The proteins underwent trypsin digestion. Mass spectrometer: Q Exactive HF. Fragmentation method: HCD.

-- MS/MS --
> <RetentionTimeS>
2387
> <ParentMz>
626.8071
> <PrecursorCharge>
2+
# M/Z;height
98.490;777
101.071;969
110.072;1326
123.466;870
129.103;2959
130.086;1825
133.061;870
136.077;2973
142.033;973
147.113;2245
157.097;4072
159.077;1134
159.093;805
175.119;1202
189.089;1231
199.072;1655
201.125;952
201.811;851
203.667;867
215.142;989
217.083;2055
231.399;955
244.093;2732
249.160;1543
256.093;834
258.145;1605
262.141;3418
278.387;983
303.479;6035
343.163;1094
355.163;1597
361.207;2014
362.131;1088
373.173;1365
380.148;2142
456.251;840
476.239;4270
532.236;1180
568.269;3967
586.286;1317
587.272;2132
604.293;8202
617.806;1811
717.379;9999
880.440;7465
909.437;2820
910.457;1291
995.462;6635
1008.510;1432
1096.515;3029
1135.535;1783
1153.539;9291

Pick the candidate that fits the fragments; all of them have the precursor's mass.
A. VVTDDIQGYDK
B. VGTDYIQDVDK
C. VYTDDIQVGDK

Which one? B, VGTDYIQDVDK. b and y ions matched: 3 for A, 13 for B and 3 for C.

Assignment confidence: very strong, 99%
Peak assignments: {"y1": 147.113, "y2": 262.141, "y3": 361.207, "y4": 476.239, "y5": 604.293, "y6": 717.379, "y7": 880.440, "y8": 995.462, "y9": 1096.515, "y10": 1153.539, "b2": 157.097, "b3": 258.145, "b4": 373.173, "y1-NH3": 130.086, "y5-H2O": 586.286, "y5-NH3": 587.272, "y10-H2O": 1135.535, "y10-H2O^2+": 568.269, "b4-H2O": 355.163, "a2": 129.103, "prec-H2O^2+": 617.806, "internal GT": 159.077, "internal TD-CO": 189.089, "internal TD-H2O": 199.072, "internal TD": 217.083, "internal QD": 244.093, "internal QDV": 343.163, "internal TDY": 380.148, "immonium Q": 101.071, "immonium Y": 136.077}